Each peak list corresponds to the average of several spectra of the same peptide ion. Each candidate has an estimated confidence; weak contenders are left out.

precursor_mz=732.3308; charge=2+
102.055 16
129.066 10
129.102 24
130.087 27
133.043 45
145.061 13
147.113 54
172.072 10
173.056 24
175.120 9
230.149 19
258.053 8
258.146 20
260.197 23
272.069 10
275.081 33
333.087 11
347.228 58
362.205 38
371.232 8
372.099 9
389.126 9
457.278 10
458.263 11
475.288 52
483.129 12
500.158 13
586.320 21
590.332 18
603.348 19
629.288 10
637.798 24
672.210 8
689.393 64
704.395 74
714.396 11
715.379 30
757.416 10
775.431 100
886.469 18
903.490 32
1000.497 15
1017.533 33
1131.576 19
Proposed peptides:
1. [+43.0058]-EC[+57.0215]NNQATQQSLK	99%
PTMs: carbamylation on the N-terminus and carbamidomethylation on C2; Chemical formula: C56H94N20O24S; Intensity explained: 71%; Backbone bonds with an ion: 11 of 11; Protein match: Phosphate starvation-inducible protein PsiF (psiF, P0AFM4); Residues: 79-90; Protein's organism: Escherichia coli; Residues whose order the peaks leave open: none
Annotated peaks: 102.055: Imm-E, 129.102: y1-18, 130.087: y1-17, 133.043: Imm-C(cam), 145.061: a1, 147.113: y1, 173.056: b1, 260.197: y2, 275.081: int C[+57.0215]N, 333.087: b2, 347.228: y3, 389.126: int C[+57.0215]NN, 457.278: y4-18, 458.263: y4-17, 475.288: y4, 586.320: y5-17, 603.348: y5, 637.798: y11-17(2+), 672.210: b5-17, 704.395: y6, 757.416: y7-18, 775.431: y7, 886.469: y8-17, 903.490: y8, 1017.533: y9, 1131.576: y10

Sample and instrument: The sample material stems from Escherichia coli. Fragmented by HCD.